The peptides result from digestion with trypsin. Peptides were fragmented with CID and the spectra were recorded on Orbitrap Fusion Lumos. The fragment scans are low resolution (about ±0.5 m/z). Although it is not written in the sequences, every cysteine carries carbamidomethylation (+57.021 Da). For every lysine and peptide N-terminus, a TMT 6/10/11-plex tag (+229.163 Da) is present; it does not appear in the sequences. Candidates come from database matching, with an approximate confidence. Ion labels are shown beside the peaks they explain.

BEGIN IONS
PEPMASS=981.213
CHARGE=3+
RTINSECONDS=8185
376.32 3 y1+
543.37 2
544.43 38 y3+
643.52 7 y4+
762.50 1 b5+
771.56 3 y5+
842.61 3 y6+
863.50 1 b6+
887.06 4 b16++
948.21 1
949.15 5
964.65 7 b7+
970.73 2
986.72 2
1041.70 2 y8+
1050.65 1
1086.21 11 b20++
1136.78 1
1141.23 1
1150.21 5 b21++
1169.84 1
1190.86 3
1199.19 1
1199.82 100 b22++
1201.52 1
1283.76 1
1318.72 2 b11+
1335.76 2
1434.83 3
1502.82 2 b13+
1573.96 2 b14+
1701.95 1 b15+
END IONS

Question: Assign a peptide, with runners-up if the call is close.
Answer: M(ox)QGSITTPGSIALAQAQAQAQVPAK (confidence 0.99)